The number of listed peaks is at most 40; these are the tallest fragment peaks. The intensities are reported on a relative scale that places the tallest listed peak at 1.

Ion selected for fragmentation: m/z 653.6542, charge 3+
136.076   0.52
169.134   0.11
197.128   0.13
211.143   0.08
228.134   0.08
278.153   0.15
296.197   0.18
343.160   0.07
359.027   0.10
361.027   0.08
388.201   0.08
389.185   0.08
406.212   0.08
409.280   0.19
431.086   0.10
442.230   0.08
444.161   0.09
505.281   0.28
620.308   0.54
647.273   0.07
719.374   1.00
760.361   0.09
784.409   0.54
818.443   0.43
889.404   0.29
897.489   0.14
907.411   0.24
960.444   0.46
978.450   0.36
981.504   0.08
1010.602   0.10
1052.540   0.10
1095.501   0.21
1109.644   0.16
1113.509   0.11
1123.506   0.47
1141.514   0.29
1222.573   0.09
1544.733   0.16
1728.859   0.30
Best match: ETALNNLEAYVVDVQMK plus a sodium ion in place of a proton (+21.982 Da), site not determined
Match probability: 90%
Annotated peaks:
136.076: Y immonium
228.134: int LN
278.153: y2
343.160: int DVQ
388.201: y3-H2O
389.185: y3-NH3
406.212: y3
442.230: int VDVQ
505.281: y4
620.308: y5
719.374: y6
818.443: y7
889.404: b8-H2O
907.411: b8
960.444: b9-H2O
978.450: b9
981.504: y8
1052.540: y9
1123.506: b10-H2O
1141.514: b10
1222.573: b11-H2O
1544.733: y13
1728.859: y15

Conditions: Organisms in this study: Spodoptera frugiperda and Trichoplusia ni. Experimental condition: strain: High Five; material: cells; extract: tryptic peptides, high pH reversed-phase prefractionated; method: MaxQuant Andromeda peak list, HCD FTMS. The protease here was trypsin. Note that fragments of known charge are reported as if singly charged.